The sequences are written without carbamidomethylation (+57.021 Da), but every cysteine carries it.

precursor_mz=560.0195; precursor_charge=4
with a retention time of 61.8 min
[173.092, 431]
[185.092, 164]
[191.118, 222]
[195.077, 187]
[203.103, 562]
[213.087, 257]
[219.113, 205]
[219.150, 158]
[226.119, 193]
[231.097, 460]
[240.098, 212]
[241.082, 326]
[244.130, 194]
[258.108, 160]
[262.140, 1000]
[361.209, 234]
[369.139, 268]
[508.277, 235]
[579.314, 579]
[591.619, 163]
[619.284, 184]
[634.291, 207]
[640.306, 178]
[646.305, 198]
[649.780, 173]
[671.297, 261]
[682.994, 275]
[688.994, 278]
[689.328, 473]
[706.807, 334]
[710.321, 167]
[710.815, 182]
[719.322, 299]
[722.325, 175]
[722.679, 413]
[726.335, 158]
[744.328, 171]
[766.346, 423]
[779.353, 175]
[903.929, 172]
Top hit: ATEEQLKTVMENFVAFVDK plus a calcium ion in place of two protons (+37.947 Da), site not determined
Match confidence: very likely
Species: Bos taurus
Measured neutral mass: 2236.049 Da
Interpreted peaks:
[173.092, 431] [b2]
[185.092, 164] [?]
[191.118, 222] [int. AF-CO]
[195.077, 187] [?]
[203.103, 562] [int. TE-CO]
[213.087, 257] [int. TE-H2O]
[219.113, 205] [int. AF]
[219.150, 158] [?]
[226.119, 193] [?]
[231.097, 460] [int. TE]
[240.098, 212] [int. EQ-H2O]
[241.082, 326] [?]
[244.130, 194] [y2-H2O]
[258.108, 160] [int. EQ]
[262.140, 1000] [y2]
[361.209, 234] [y3]
[369.139, 268] [?]
[508.277, 235] [y4]
[579.314, 579] [y5]
[591.619, 163] [?]
[619.284, 184] [?]
[634.291, 207] [?]
[640.306, 178] [?]
[646.305, 198] [?]
[649.780, 173] [b11 2+]
[671.297, 261] [?]
[682.994, 275] [?]
[688.994, 278] [y17 3+]
[689.328, 473] [y17 3+ M+1]
[706.807, 334] [b12 2+]
[710.321, 167] [y12-H2O 2+]
[710.815, 182] [y12-NH3 2+]
[719.322, 299] [y12 2+]
[722.325, 175] [?]
[722.679, 413] [y18 3+]
[726.335, 158] [?]
[744.328, 171] [?]
[766.346, 423] [?]
[779.353, 175] [?]
[903.929, 172] [?]

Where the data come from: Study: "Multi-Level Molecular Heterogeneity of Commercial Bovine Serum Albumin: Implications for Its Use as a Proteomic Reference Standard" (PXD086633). Organism: Bos taurus. The sample: material: commercial serum albumin preparation; commercial source: VWR; extract: reduced, carbamidomethylated, trypsin digest. Protein cleavage by trypsin. Precursors were fragmented using HCD; instrument: Q Exactive.